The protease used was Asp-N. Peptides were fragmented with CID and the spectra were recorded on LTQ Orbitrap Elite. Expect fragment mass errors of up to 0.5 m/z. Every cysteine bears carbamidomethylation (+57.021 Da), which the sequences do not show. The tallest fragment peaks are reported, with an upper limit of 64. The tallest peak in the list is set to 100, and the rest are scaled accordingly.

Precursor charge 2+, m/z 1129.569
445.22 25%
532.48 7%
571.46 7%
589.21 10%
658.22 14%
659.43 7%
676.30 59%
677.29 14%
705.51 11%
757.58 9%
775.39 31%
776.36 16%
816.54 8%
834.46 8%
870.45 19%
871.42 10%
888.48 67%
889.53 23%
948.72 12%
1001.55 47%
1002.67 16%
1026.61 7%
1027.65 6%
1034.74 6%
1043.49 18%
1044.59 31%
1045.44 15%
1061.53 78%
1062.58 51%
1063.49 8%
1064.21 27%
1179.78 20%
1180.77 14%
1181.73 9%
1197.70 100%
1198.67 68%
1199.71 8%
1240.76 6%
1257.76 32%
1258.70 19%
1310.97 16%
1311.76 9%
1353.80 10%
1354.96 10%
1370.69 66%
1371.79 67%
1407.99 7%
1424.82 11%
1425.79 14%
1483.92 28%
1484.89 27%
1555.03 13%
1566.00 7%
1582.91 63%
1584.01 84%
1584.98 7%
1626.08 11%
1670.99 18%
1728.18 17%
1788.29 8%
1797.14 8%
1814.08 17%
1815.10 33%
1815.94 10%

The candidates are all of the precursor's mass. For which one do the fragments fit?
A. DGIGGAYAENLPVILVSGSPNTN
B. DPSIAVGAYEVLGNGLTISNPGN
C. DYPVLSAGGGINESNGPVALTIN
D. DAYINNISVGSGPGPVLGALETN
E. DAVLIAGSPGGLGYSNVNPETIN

A
Matched b and y ions stand at 20 for A, 1 for B, 3 for C, 1 for D and 0 for E.

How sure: very strong
Peak annotations:
1197.70: y12
1061.53: b11
1198.67: y12 iso1
1371.79: b14 iso1
888.48: y9
1370.69: b14
1582.91: b16
676.30: y7
1062.58: b11 iso1
1001.55: y10
1257.76: b13
775.39: y8
1483.92: b15
1484.89: b15 iso1
445.22: y4
889.53: y9 iso1
1258.70: b13 iso1
870.45: y9-H2O
1043.49: b11-H2O
1814.08: b19
1002.67: y10 iso1
776.36: y8 iso1
658.22: y7-H2O
677.29: y7 iso1
705.51: b8
1424.82: y14
589.21: y6
816.54: b9-H2O
1797.14: b19-NH3
834.46: b9
1566.00: b16-NH3
1240.76: b13-NH3